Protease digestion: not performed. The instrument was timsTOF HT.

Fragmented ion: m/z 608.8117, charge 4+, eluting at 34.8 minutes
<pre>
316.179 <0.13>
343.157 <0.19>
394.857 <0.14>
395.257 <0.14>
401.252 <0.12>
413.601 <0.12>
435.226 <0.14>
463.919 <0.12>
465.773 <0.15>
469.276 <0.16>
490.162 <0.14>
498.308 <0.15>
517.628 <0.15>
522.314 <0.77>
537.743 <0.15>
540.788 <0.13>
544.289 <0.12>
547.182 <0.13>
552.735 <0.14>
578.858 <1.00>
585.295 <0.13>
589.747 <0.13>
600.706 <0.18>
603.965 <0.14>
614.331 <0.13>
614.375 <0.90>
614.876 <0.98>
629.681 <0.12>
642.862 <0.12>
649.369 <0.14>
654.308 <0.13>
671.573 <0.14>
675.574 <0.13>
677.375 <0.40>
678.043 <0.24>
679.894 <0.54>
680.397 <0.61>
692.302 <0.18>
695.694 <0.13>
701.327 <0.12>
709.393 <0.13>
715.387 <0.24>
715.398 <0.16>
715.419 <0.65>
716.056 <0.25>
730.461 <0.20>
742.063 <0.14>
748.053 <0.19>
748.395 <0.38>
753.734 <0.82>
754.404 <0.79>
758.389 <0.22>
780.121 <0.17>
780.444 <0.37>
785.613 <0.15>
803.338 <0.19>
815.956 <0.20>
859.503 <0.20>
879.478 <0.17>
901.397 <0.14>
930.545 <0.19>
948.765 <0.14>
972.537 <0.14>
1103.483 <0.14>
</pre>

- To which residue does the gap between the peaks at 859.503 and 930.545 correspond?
  The observed gap, 71.042, agrees with the residue mass of alanine (A), 71.037.

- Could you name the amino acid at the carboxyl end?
  Lysine, i.e. K.

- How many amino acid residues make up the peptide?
  Peptide length = 22 residues.

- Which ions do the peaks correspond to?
  730.46 = y6, 859.50 = y7 +E, 930.55 = y8 +A, 465.77 = y8^2, 522.31 = y9^2 +L, 578.86 = y10^2 +L, 614.38 = y11^2 +A, 679.89 = y12^2 +M, 715.42 = y13^2 +A, 879.48 = y16^2 +QAE, 677.38 = y19^3 +SGK, 715.39 = y20^3 +N, 753.73 = y21^3 +D, 490.16 = b4, 547.18 = b5 +G, 803.34 = b7 +KQ, 614.88 = y11^2+i, 680.40 = y12^2+i

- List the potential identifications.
  (+42.01)-MDNSGKQAEAMALLAEAERKVK (0.99)

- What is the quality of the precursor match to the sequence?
  m/z calculated: 608.8123. Resulting error: -0.9 ppm.

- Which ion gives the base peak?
  The peak at m/z 578.858 is the ion y10^2, which here means the last 10 residues (LLAEAERKVK), charge 2+.

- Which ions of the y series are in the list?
  y6, y7, y8, y9, y10, y11, y12, y13, y16, y19, y20 and y21.